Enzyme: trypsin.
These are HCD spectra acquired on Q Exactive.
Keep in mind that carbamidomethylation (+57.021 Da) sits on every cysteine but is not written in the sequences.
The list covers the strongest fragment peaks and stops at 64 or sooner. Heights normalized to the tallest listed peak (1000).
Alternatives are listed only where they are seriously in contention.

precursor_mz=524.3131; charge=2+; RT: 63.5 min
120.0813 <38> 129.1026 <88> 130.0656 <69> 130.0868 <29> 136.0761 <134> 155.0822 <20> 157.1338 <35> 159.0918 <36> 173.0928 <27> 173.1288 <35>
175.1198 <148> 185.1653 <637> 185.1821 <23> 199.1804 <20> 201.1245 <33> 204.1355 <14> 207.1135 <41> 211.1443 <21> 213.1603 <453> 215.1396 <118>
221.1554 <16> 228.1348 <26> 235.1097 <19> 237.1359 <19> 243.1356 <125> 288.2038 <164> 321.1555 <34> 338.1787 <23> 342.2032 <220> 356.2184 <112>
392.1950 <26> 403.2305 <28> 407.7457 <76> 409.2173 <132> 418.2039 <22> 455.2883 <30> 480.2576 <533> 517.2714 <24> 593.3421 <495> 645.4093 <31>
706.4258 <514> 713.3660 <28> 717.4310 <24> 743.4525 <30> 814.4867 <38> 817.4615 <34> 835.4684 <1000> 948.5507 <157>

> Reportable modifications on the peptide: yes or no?
None to report.

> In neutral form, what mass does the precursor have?
Result 1046.612 Da; calc: (m/z − 1.00728) × 2.

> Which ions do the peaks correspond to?
136.0761 → Imm-Y
175.1198 → y1+
185.1653 → a2+
207.1135 → int AY-CO
213.1603 → b2+
215.1396 → int LE-CO
235.1097 → int AY
243.1356 → int LE
321.1555 → y2-NH3+
342.2032 → b3+
356.2184 → int LEL
392.1950 → y3-NH3+
409.2173 → y3+
455.2883 → b4+
480.2576 → y4+
593.3421 → y5+
706.4258 → y6+
817.4615 → y7-H2O+
835.4684 → y7+
948.5507 → y8+

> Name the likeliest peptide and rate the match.
1. VLELIAAYR (prob. 0.99)

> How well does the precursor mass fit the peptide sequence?
m/z (calc) = 524.3135; error = -0.7 ppm.

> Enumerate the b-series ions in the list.
b2, b3 and b4.

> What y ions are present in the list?
y1, y3, y4, y5, y6, y7 and y8.

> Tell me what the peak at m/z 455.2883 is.
For m/z 455.2883, the assignment is b4+: the first 4 residues (VLEL), charge 1+.